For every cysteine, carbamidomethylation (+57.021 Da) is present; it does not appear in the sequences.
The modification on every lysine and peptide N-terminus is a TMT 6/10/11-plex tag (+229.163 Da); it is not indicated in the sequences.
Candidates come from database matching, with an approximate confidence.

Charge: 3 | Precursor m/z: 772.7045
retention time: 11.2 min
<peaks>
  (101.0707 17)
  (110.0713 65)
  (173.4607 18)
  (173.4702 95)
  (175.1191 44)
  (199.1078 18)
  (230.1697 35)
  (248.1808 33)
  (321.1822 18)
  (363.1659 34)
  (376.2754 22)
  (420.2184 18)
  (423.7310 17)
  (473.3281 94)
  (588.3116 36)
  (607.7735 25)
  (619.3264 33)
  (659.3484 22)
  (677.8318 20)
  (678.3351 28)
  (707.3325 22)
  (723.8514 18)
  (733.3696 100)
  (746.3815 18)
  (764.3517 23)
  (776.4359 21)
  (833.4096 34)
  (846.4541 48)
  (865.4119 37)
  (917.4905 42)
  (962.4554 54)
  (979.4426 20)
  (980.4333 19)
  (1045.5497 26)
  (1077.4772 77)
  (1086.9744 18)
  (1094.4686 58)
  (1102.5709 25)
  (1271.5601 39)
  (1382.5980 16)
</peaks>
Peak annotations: immonium Q 101.0707, immonium H 110.0713, y(1) 175.1191, cleaved tag 230.1697, y(5) 588.3116, y(11)²⁺ 607.7735, b(4) 619.3264, y(6) 659.3484, b(11)²⁺ 677.8318, b(11)²⁺ isotope 678.3351, b(5) 733.3696, y(7) 746.3815, y(8) 833.4096, b(6) 846.4541, b(7) 917.4905, y(9) 962.4554, b(8) 1045.5497, y(10) 1077.4772, b(9) 1102.5709, y(12) 1271.5601, y(13)-NH3 1382.5980
Peptide candidates:
* SSSQNLAQGHDESSAPSQTR (prob. 99%)
Molecular formula: C89[13C]4H151N30[15N]O38
Matched intensity: 57%
Bonds covered: 13 of 19
Neutral mass: 2315.092 Da
Peptide ends: one end was not made by the enzyme
Order taken from the database: S1-Q4, P16-T19

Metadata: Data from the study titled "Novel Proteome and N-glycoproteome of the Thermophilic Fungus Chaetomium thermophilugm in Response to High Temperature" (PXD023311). The specimen is from Thermochaetoides thermophila. The sample: strain: CGMCC 3.17990; material: mycelium; medium: CCM medium; time: 3 days growth; temperature: 30, 50 and 55 °C mixed in one TMT set; fraction: 1. Digestion protease: trypsin. Fragmentation was carried out by HCD, with Q Exactive Plus as the instrument.